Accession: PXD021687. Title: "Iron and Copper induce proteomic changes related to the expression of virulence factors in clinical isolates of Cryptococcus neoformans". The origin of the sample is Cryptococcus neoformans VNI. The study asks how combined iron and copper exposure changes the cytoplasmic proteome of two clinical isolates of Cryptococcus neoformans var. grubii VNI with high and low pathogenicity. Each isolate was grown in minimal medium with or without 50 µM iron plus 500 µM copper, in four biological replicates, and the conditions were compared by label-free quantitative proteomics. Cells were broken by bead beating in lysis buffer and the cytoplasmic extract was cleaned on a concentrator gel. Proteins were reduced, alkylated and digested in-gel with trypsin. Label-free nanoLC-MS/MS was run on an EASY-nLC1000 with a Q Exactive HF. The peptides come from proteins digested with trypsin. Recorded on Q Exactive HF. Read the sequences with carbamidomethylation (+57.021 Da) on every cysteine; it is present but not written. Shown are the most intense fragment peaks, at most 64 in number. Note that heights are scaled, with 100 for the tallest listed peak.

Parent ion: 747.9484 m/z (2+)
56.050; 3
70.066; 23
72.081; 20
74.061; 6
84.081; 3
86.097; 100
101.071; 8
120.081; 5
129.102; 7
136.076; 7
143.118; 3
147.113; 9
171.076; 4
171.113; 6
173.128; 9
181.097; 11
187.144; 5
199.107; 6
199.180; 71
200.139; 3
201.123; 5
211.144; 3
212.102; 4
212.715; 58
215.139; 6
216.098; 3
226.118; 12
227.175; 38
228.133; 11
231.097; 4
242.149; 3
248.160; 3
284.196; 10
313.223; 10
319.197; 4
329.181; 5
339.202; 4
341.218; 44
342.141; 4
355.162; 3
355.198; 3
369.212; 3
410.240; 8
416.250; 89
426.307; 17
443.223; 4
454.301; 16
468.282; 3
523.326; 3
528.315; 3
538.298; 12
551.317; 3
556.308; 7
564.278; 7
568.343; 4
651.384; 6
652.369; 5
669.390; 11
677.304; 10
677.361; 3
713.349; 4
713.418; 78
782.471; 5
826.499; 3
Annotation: 70.066: Imm-P; 74.061: Imm-T; 84.081: Imm-K-NH3; 86.097: Imm-L/I; 129.102: y1-H2O+; 143.118: int. IG-CO; 147.113: y1+; 171.113: int. IG; 173.128: int. SI-CO; 187.144: int. TI-CO; 199.180: a2+; 200.139: int. IN-CO; 201.123: int. SI; 211.144: int. IP; 215.139: int. TI; 216.098: int. NT; 227.175: b2+; 228.133: int. IN; 248.160: y2+; 284.196: b3+; 313.223: a4+; 319.197: y3+; 329.181: int. INT; 341.218: b4+; 369.212: int. SIPA; 416.250: y4+; 426.307: a5+; 454.301: b5+; 551.317: b6-NH3+; 568.343: b6+; 651.384: b7-H2O+; 652.369: b7-NH3+; 669.390: b7+; 713.418: y7+; 782.471: b8+; 826.499: y8+
Peptide candidates: {"IIGGINTIPSIPATK": "99%"}
Precursor error: +0.3 ppm
Share of listed intensity explained: 74%
Bonds covered: 11 of 14
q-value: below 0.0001
Protein: Pim1 protein RNA transporter 2 (CNAG_06545, J9VVU6)
Observed mass: 1493.882 Da